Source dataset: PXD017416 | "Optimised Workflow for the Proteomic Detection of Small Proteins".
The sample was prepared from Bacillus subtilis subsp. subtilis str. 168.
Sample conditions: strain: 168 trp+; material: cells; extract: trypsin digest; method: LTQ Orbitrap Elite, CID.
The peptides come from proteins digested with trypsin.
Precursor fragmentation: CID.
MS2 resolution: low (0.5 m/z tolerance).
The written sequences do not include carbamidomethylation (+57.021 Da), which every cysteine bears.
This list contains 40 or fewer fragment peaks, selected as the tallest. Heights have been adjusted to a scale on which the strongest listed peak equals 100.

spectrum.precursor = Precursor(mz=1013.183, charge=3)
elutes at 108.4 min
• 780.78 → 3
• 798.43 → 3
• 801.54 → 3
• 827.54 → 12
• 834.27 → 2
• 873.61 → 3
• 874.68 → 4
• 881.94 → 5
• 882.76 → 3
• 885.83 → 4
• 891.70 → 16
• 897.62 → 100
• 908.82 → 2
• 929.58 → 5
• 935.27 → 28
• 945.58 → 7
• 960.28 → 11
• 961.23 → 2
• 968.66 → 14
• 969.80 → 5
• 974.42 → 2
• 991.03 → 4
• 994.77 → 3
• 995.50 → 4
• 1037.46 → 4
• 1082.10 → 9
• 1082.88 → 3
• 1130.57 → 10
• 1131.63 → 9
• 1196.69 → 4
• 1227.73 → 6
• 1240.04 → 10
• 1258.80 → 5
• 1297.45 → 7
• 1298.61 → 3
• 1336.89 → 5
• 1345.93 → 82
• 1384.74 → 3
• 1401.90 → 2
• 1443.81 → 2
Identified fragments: 874.68: y8, 945.58: y9, 1130.57: y11, 1258.80: y12, 1443.81: y15, 827.54: y17 2+, 891.70: y18 2+, 960.28: y19 2+, 1082.10: y21 2+, 1240.04: y24 2+, 1297.45: y25 2+, 1345.93: y26 2+, 897.62: y26 3+, 935.27: y27 3+, 1384.74: b12
Top candidate: YALPN[Deamidated]SEVMIHQPLGGAQGQATEIEIAAK - moderate; YALPNSEVMIHQ[Deamidated]PLGGAQGQATEIEIAAK - very low